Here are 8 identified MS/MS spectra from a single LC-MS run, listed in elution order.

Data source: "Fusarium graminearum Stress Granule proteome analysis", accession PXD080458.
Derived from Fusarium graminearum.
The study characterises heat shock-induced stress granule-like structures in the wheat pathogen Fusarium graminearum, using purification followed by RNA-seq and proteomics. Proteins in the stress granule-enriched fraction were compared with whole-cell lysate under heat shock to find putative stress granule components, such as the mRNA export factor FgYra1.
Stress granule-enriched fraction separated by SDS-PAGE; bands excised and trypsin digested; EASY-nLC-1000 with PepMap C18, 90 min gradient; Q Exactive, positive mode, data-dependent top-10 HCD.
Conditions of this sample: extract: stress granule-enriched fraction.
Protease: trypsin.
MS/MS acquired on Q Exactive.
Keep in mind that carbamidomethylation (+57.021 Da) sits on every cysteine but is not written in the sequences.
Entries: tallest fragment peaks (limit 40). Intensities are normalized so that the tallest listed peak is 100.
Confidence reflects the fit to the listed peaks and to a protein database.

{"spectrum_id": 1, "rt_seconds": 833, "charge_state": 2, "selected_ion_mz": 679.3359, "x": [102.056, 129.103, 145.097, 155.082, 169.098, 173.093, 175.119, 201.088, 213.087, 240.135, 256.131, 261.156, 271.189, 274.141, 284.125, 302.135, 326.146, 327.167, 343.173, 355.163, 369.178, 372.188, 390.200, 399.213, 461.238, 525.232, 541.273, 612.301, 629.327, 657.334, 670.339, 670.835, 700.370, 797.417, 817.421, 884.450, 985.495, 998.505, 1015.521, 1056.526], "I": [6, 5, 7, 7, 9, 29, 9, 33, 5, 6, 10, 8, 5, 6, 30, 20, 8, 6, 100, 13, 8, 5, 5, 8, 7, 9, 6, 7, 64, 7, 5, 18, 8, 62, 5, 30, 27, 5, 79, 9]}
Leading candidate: AETATSPAPAAENK
Confidence: 0.99
Modified residues: none
Molecular formula: C56H92N16O23
Error: +3.8 ppm
Order not shown by the fragments: A1-E2, P9-A10, N13-K14
Ions assigned: 629.327 y6, 797.417 y8, 201.088 b2, 884.450 y9, 284.125 b3-H2O, 173.093 a2, 985.495 y10, 302.135 b3, 355.163 b4-H2O, 256.131 int SPA, 1056.526 y11, 169.098 int PA, 369.178 int PAAE, 261.156 y2, 399.213 y8++, 700.370 y7, 461.238 y4, 612.301 y6-NH3, 240.135 int APA, 274.141 a3, 102.056 imm. E, 129.103 y1-H2O, 390.200 y3, 372.188 y3-H2O

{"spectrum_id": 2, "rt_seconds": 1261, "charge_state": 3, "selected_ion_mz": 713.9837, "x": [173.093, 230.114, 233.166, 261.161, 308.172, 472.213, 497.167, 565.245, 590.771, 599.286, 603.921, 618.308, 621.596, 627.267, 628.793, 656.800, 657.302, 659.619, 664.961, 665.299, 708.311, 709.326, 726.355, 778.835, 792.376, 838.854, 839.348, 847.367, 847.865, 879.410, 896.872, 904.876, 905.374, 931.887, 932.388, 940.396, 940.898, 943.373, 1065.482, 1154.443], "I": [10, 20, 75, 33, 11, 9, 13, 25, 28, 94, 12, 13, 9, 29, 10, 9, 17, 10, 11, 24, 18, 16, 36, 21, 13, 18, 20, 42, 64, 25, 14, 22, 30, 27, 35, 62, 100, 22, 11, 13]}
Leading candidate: FLADHEDDERADERPNPN
Confidence: 0.90
Modified residues: none
Molecular formula: C88H130N28O35
Error: +1.8 ppm
Order not shown by the fragments: E6-D7, E9-D12, E13-N16, P17-N18
Ions assigned: 940.898 y16++ iso1, 599.286 y10++, 233.166 a2, 847.865 y14++ iso1, 940.396 y16++, 847.367 y14++, 726.355 y6, 932.388 y16-NH3++ iso1, 261.161 b2, 905.374 y15++ iso1, 627.267 y16+++, 590.771 y10-NH3++, 931.887 y16-NH3++, 665.299 y17+++ iso1, 943.373 b8, 904.876 y15++, 778.835 y13++, 230.114 y2, 838.854 y14-NH3++, 708.311 prec-NH3+++, 709.326 y6-NH3, 497.167 int DHED, 664.961 y17+++, 656.800 y11++, 472.213 int DERA

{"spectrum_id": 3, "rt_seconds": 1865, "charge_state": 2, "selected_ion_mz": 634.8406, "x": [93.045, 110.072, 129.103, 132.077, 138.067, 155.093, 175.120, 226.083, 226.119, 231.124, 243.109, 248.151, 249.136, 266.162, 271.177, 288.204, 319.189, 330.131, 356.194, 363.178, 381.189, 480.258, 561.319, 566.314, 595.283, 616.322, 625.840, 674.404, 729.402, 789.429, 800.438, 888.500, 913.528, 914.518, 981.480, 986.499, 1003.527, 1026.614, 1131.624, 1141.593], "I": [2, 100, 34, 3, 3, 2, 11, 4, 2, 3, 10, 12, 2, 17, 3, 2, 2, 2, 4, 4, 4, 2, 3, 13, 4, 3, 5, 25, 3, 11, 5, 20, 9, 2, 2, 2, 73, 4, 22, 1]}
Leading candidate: HKDVDLCIIR
Confidence: 0.99
Modified residues: only the fixed ones
Molecular formula: C54H93N17O16S
Error: -3.2 ppm
Order not shown by the fragments: C7-I8
Ions assigned: 110.072 imm. H, 1003.527 y8, 674.404 y5, 1131.624 y9, 888.500 y7, 266.162 b2, 566.314 y9++, 248.151 b2-H2O, 789.429 y6, 175.120 y1, 625.840 prec-H2O++, 363.178 b3-H2O, 595.283 b5, 381.189 b3, 561.319 y4, 271.177 y2-NH3, 986.499 y8-NH3, 249.136 b2-NH3, 981.480 b8, 288.204 y2, 330.131 int DVD, 480.258 b4
Likely also present: NQIIAIQAQNR (2+, m/z 634.86): 243.109 b2, 356.194 b3, 616.322 y5, 729.402 y6, 800.438 y7, 913.528 y8, 1026.614 y9

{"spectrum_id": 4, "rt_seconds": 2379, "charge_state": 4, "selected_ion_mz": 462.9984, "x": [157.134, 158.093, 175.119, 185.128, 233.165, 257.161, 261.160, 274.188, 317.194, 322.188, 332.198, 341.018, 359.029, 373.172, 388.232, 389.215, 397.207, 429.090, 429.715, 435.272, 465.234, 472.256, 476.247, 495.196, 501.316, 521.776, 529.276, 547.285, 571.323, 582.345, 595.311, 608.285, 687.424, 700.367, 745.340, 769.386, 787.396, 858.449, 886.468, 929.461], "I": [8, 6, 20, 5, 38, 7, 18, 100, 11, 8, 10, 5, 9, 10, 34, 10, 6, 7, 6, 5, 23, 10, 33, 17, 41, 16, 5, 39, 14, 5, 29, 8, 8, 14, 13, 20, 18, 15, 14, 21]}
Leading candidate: FLALHIHQNDLASDVR
Confidence: 0.99
Modified residues: none
Molecular formula: C82H129N25O24
Error: +0.1 ppm
Order not shown by the fragments: F1-L2, L4-H5, I6-D10
Ions assigned: 274.188 y2, 547.285 y5, 233.165 a2, 476.247 y4, 595.311 b10++, 175.119 y1, 261.160 b2, 495.196 int HQND, 389.215 y3, 373.172 int ASDV, 332.198 b3, 157.134 int LA-CO, 322.188 int ALH, 257.161 y2-NH3, 158.093 y1-NH3, 397.207 b10+++, 582.345 b5, 185.128 int LA, 529.276 y5-H2O, 435.272 int LALH
Likely also present: RVESVESVLAAAR (3+, m/z 462.93): 317.194 y3, 388.232 y4, 472.256 b4, 501.316 y5, 571.323 b5, 700.367 b6, 787.396 b7, 886.468 b8

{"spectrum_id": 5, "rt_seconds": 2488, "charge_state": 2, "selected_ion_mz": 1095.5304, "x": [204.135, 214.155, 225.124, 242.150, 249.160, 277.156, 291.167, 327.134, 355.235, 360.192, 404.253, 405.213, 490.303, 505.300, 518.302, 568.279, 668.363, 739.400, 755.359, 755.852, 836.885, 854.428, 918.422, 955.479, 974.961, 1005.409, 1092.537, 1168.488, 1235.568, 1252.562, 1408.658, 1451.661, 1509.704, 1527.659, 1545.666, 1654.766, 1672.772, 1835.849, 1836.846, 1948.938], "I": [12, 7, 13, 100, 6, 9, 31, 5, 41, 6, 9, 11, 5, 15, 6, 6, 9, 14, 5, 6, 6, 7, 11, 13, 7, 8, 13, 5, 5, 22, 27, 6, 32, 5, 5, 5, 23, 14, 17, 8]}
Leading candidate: IQIYYTGVCHTDAYTLSGK
Confidence: 0.99
Modified residues: only the fixed ones
Molecular formula: C98H148N24O31S
Error: -0.0 ppm
Order not shown by the fragments: I1-Q2, G7-V8, G18-K19
Ions assigned: 242.150 b2, 355.235 b3, 1509.704 y14, 291.167 y3, 1408.658 y13, 1672.772 y15, 1252.562 y11, 1836.846 y16 iso1, 505.300 y5, 739.400 y7, 1835.849 y16, 225.124 b2-NH3, 955.479 y9, 1092.537 y10, 204.135 y2, 918.422 y16++, 405.213 int QIY, 277.156 int IY, 404.253 y4, 668.363 y6, 1948.938 y17, 974.961 y17++, 214.155 a2, 854.428 y8, 518.302 b4, 836.885 y15++, 249.160 int IY-CO, 568.279 int QIYY, 1451.661 b12, 327.134 int YY, 755.359 y14++, 490.303 a4, 1654.766 y15-H2O

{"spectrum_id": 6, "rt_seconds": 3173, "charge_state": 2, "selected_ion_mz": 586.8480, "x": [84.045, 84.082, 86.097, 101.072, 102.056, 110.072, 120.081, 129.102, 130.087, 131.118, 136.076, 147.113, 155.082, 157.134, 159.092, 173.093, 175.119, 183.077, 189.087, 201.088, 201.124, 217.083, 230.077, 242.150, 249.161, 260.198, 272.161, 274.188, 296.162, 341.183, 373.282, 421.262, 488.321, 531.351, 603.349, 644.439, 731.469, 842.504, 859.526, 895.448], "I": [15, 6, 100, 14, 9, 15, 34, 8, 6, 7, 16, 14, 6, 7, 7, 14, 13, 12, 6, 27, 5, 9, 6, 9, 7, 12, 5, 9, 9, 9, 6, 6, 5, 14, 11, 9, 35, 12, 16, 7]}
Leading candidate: EALQSLSAILK
Confidence: 0.99
Modified residues: none
Molecular formula: C52H93N13O17
Error: +0.2 ppm
Order not shown by the fragments: E1-A2, S7-A8
Ions assigned: 86.097 imm. L/I, 731.469 y7, 201.088 b2, 859.526 y8, 84.045 imm. E-H2O, 101.072 imm. Q, 173.093 a2, 531.351 y5, 147.113 y1, 842.504 y8-NH3, 260.198 y2, 183.077 b2-H2O, 644.439 y6, 102.056 a1, 242.150 int LQ, 296.162 b3-H2O, 129.102 y1-H2O, 84.082 imm. K-NH3, 421.262 y8-H2O++, 130.087 y1-NH3, 373.282 y3, 272.161 int LSA, 201.124 int SL

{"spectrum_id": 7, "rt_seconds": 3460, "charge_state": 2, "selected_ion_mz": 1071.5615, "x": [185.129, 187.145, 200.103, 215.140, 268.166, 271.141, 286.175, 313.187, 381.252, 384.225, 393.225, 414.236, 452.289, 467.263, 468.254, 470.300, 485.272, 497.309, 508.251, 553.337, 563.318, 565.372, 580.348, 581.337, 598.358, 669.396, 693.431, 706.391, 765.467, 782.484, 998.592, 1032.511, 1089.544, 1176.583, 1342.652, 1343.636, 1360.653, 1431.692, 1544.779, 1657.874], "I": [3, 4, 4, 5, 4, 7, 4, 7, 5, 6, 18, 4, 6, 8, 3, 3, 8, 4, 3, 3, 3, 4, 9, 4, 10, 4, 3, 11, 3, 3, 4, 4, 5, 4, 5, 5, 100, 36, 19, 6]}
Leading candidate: TLAQALLAPSSGPNDVVDFAR
Confidence: 0.99
Modified residues: none
Molecular formula: C94H152N26O31
Error: -1.5 ppm
Order not shown by the fragments: T1-L2, P9-S10, P13-D15, F19-R21
Ions assigned: 1360.653 y13, 1431.692 y14, 1544.779 y15, 393.225 y3, 706.391 y6, 598.358 b6, 580.348 b6-H2O, 467.263 b5-H2O, 485.272 b5, 313.187 int LAQ, 271.141 int AQA, 1657.874 y16, 384.225 int LAQA, 1089.544 y10, 1342.652 y13-H2O, 215.140 b2, 1343.636 y13-NH3, 581.337 b6-NH3, 286.175 b3, 1176.583 y11, 414.236 b4, 1032.511 y9, 268.166 b3-H2O, 187.145 a2, 200.103 int AQ, 693.431 b7-H2O, 508.251 y4, 185.129 int LA, 468.254 b5-NH3, 782.484 b8

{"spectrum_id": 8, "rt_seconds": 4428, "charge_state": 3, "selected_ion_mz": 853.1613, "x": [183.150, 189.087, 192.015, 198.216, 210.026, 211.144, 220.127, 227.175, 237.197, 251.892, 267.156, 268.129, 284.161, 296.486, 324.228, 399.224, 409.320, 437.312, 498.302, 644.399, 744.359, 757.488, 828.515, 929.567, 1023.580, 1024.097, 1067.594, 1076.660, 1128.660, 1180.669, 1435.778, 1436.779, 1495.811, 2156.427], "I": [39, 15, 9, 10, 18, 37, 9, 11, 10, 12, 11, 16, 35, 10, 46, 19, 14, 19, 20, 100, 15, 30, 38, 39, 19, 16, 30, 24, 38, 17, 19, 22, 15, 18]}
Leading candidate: TSIPILIAANKMDLFTALPSTLVK
Confidence: 0.90
Modified residues: none
Molecular formula: C118H201N27O33S
Error: +0.8 ppm
Order not shown by the fragments: T1-S2, L6-K11, M12-F15, P19-K24
Ions assigned: 644.399 y6, 324.228 int IPI, 183.150 int IP-CO, 929.567 y9, 1128.660 y21++, 828.515 y8, 211.144 int IP, 284.161 b3-H2O, 757.488 y7, 1436.779 y13 iso1, 1435.778 y13, 437.312 int IPIL, 1023.580 y19++, 399.224 b4, 189.087 b2, 227.175 int IL